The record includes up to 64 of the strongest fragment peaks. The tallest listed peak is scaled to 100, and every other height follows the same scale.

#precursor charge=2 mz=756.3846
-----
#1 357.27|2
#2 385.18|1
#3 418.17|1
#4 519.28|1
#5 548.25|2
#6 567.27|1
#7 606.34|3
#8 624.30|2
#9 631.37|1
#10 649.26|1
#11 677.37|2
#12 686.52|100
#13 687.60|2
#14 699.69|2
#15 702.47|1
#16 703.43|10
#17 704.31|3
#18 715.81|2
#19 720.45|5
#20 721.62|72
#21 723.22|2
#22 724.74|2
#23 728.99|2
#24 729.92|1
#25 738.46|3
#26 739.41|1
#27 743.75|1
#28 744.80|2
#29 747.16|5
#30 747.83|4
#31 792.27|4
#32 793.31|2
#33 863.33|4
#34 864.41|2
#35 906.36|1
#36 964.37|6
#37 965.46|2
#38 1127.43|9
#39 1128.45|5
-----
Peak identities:
  418.17 y4
  606.34 y6 +ST
  792.27 y8 +DA
  863.33 y9 +A
  964.37 y10 +T
  1127.43 y11 +Y
  720.45 b7
  906.36 b9 +DA
  793.31 y8 isotope
  864.41 y9 isotope
  1128.45 y11 isotope
Rank 1: ISAIYTADASTAAEK
How sure: high
Alternative assignments: nothing close
PTMs: none; Chemical formula: C65H106N16O25; Theoretical neutral mass: 1510.7515 Da; Error: +2.1 ppm; Share of listed intensity explained: 16%; Cleavages seen: 6 of 14; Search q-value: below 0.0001; Neutral mass: 1510.755 Da; Order not shown by the fragments: I1-I4, D8-A9, S10-T11, A12-K15

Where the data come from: Sample: Eubacterium limosum. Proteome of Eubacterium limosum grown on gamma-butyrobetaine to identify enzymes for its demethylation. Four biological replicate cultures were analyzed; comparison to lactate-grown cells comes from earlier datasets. Sample conditions: strain: ATCC 8486; genome: CP019962.1; material: cells; treatment: gamma-butyrobetaine as growth substrate; dose: 50 mM; medium: defined anaerobic low salt medium. Protease: trypsin. MS instrument: Orbitrap Fusion. Fragment tolerance: 0.5 m/z.